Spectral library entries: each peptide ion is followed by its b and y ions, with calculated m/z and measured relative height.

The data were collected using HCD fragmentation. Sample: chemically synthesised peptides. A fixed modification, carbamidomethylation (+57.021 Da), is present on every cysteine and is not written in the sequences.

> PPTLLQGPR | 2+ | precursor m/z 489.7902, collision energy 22
```text
881.520=320 "y8+"
784.468=170 "y7+"
683.420=70 "y6+"
650.387=40 "b6+"
570.336=90 "y5+"
522.329=30 "b5+"
457.252=80 "y4+"
441.264=1000 "y8++"
409.245=30 "b4+"
392.737=40 "y7++"
329.193=50 "y3+"
296.160=30 "b3+"
195.113=50 "b2+"
```

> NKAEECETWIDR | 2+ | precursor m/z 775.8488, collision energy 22
```text
1376.579=170 "b11+"
1308.552=1000 "y10+"
1261.552=70 "b10+"
1237.515=490 "y9+"
1148.468=50 "b9+"
1108.473=350 "y8+"
979.430=320 "y7+"
962.388=80 "b8+"
861.341=120 "b7+"
819.400=120 "y6+"
732.298=70 "b6+"
718.827=310 "y11++"
690.357=160 "y5+"
589.309=120 "y4+"
572.267=270 "b5+"
443.225=250 "b4+"
403.230=120 "y3+"
314.182=390 "b3+"
290.146=140 "y2+"
243.145=580 "b2+"
175.119=310 "y1+"
```

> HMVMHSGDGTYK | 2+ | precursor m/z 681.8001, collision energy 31
```text
1225.534=260 "y11+"
1094.494=980 "y10+"
1053.424=70 "b10+"
995.425=540 "y9+"
895.355=90 "b8+"
864.385=350 "y8+"
727.326=290 "y7+"
640.294=90 "y6+"
636.274=60 "b5+"
613.271=400 "y11++"
527.216=100 "b10++"
499.216=240 "b4+"
476.692=80 "b9++"
468.245=240 "y4+"
368.175=390 "b3+"
310.176=180 "y2+"
269.107=1000 "b2+"
147.113=190 "y1+"
```

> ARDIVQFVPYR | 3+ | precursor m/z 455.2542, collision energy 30
```text
830.452=290 "b7+"
809.430=70 "y6+"
683.383=330 "b6+"
681.372=310 "y5+"
555.325=340 "b5+"
534.303=160 "y4+"
456.257=280 "b4+"
435.235=1000 "y3+"
415.730=30 "b7++"
343.172=70 "b3+"
342.195=60 "b6++"
338.182=40 "y2+"
278.166=20 "b5++"
267.655=20 "y4++"
218.121=120 "y3++"
175.119=130 "y1+"
```

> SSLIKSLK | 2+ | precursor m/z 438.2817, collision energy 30
```text
788.524=120 "y7+"
729.451=40 "b7+"
701.492=580 "y6+"
616.366=80 "b6+"
588.408=1000 "y5+"
529.334=30 "b5+"
475.324=700 "y4+"
401.239=80 "b4+"
394.766=580 "y7++"
351.250=520 "y6++"
347.229=480 "y3+"
294.708=40 "y5++"
288.155=270 "b3+"
260.197=100 "y2+"
175.071=430 "b2+"
147.113=400 "y1+"
```

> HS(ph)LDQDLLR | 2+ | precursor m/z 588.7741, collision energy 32
```text
1039.482=390 "y8+"
1002.429=60 "b8+"
889.345=130 "b7+"
872.484=1000 "y7+"
776.261=270 "b6+"
759.400=660 "y6+"
644.373=880 "y5+"
533.176=200 "b4+"
418.149=50 "b3+"
401.287=790 "y3+"
305.065=510 "b2+"
288.203=130 "y2+"
175.119=670 "y1+"
```

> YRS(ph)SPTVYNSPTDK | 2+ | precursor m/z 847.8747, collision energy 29
```text
1548.637=200 "b13+"
1375.578=110 "y12+"
1235.509=290 "b10+"
1208.579=430 "y11+"
1148.477=380 "b9+"
1121.547=580 "y10+"
1034.434=330 "b8+"
1024.495=70 "y9+"
923.447=100 "y8+"
871.371=590 "b7+"
824.378=770 "y7+"
774.822=210 "b13++"
766.343=100 "y13++"
661.315=350 "y6+"
547.272=530 "y5+"
487.170=280 "b3+"
460.240=1000 "y4+"
363.187=90 "y3+"
320.172=260 "b2+"
262.140=230 "y2+"
147.113=330 "y1+"
```